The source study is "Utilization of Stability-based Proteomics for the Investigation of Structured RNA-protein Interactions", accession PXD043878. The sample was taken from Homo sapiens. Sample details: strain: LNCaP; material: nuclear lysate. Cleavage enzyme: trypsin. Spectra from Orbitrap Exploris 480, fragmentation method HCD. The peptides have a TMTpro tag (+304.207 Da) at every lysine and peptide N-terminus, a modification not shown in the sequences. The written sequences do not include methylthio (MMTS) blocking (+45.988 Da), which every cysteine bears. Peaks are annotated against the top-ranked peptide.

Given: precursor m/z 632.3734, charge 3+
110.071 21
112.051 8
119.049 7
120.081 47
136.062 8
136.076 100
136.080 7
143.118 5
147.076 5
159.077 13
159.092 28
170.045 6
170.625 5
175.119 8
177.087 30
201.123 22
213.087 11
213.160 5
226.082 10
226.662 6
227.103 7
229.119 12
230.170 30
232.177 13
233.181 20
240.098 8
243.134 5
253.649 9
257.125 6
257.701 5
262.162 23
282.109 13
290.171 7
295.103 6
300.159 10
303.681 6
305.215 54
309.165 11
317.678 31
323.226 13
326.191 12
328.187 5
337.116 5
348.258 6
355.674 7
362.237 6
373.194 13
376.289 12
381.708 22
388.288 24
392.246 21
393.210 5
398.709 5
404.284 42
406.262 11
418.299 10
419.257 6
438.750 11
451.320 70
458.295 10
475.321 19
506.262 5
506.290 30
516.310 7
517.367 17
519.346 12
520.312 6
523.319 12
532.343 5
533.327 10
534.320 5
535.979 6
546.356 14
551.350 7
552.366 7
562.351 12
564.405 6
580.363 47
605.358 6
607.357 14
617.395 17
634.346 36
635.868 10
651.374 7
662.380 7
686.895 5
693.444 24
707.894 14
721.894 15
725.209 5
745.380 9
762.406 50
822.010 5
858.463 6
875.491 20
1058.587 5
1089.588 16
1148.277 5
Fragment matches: y1 +K = 451.320, y2 +E = 580.363, y3 +I = 693.444, b1 +S = 392.246, b2 +N = 506.290, b3 +Q = 634.346, b4 +Q = 762.406, b5 +L = 875.491, b7 +VD = 1089.588, y2-H2O = 562.351, b4-NH3 = 745.380, b5-NH3 = 858.463, int. LVD = 328.187, intact tag = 305.215
Plausible peptides:
1) SNQQLVDIIEK	very high
Modified residues: only the fixed ones; Formula: C71[13C]14H145N17[15N]4O26; Monoisotopic mass: 1894.1021 Da; Cleavages seen: 9 of 10; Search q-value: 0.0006; From protein: Proteasome activator complex subunit 3 (PSME3, P61289); Position in protein: 111-121; Measured neutral mass: 1894.098 Da; Order not shown by the fragments: V6-D7